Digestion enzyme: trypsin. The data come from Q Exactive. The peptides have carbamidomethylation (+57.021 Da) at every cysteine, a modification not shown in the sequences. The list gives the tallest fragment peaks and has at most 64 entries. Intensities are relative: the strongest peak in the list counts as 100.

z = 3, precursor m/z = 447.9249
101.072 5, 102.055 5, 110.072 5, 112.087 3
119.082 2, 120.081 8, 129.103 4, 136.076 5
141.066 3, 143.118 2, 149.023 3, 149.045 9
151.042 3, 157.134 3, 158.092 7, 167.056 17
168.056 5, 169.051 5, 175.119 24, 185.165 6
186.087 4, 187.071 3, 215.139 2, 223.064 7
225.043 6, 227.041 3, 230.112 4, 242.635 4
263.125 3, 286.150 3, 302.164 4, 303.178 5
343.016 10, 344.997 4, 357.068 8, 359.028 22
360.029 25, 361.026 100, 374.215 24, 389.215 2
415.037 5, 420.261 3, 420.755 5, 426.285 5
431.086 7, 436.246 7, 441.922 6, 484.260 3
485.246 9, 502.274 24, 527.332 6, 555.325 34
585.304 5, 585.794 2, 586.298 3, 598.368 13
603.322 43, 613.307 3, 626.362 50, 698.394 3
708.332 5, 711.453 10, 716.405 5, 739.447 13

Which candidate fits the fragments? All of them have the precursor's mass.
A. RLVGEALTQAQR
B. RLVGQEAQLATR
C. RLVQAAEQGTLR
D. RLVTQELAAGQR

Answer A: RLVGEALTQAQR.

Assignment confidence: secure
Peak identities: 101.072 [immonium Q], 102.055 [immonium E], 112.087 [immonium R-17], 158.092 [y1-17], 175.119 [y1], 187.071 [internal-GE], 215.139 [internal-LT], 230.112 [internal-TQ], 286.150 [y2-17], 302.164 [y5^2], 303.178 [y2], 374.215 [y3], 420.755 [b8^2], 426.285 [b4], 441.922 [precursor-18^3], 484.260 [y4-18], 485.246 [y4-17], 502.274 [y4], 527.332 [a5], 555.325 [b5], 586.298 [y5-17], 598.368 [a6], 603.322 [y5], 626.362 [b6], 698.394 [y6-18], 711.453 [a7], 716.405 [y6], 739.447 [b7]